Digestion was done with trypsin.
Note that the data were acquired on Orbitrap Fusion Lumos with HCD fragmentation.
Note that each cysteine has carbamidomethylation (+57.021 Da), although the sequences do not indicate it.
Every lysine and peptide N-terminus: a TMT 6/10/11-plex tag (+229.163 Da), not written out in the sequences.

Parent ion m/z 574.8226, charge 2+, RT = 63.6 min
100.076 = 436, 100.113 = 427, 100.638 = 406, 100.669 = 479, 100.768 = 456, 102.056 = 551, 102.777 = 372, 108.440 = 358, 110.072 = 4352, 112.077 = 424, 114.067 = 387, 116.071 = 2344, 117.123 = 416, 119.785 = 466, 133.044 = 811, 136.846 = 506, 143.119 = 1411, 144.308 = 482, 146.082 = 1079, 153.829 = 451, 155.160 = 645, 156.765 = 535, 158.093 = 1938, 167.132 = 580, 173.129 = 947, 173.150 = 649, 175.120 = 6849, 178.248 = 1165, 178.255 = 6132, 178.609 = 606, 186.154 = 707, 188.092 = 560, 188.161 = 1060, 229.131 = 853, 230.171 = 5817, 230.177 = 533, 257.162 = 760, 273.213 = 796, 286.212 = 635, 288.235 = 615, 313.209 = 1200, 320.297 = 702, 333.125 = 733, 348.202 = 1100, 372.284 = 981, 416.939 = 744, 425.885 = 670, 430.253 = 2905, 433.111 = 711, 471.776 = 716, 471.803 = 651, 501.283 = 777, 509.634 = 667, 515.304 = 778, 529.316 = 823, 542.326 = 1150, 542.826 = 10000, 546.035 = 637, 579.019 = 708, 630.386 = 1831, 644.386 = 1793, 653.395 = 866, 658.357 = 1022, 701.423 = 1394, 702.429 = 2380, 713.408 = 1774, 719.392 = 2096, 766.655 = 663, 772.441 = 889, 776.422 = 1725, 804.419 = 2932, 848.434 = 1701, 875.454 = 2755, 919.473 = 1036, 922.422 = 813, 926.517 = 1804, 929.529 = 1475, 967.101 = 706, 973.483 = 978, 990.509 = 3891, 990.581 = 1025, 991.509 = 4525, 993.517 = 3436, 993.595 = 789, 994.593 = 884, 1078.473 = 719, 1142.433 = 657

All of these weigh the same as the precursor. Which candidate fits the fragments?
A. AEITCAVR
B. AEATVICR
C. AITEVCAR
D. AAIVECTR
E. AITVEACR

A
How many b and y ions match? 7 for A, 5 for B, 3 for C, 2 for D and 2 for E.

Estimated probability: 98%
Peak assignments:
y1 175.120
cleaved tag 230.171
b5 804.419
b2 430.253
b6 875.454
y6 719.392
y1-NH3 158.093
b4 644.386
a5 776.422
y7 848.434
immonium C(cam) 133.044
a1 273.213
y2-NH3 257.162
internal TCA 333.125
immonium E 102.056